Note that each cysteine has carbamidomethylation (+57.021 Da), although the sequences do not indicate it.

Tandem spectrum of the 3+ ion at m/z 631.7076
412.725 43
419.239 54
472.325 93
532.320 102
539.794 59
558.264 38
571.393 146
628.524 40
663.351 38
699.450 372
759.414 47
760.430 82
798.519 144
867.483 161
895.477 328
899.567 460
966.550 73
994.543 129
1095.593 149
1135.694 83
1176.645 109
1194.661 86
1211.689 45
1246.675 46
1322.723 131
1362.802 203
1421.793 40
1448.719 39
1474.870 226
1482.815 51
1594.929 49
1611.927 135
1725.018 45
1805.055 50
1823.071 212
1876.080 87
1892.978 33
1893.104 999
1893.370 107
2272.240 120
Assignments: y4 at 472.325; y5 at 571.393; y6 at 699.450; y7 at 798.519; y8 at 899.567; y10 at 1135.694; y13 at 1474.870; y14 at 1611.927; y15 at 1725.018; b4 at 419.239; b5 at 532.320; b8 at 895.477; b9 at 994.543; b10 at 1095.593; b11 at 1194.661; b12 at 1322.723; b13 at 1421.793; y16-NH3 at 1805.055; b11-H2O at 1176.645; a8 at 867.483; a9 at 966.550; prec at 1893.104
Candidate peptides:
1. APIHLPEHVTVQVVVVR (confidence 0.99)
Modifications: none; Molecular formula: C87H145N25O22; Error: +0.7 ppm; Intensity explained: 75%; Species: Mus musculus; Residues the ladder does not order: A1-P2, P6-E7, V14-R17

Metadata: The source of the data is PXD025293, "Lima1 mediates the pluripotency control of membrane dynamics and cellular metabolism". The sample is from Mus musculus. Experimental condition: treatment: proximity-dependent biotinylation of Lima1 interactors; extract: anti-biotin antibody enrichment of biotinylated peptides. Proteins were cut into peptides with trypsin. MS instrument: timsTOF Pro. Fragments with a clear isotope pattern were recalculated as singly charged ions.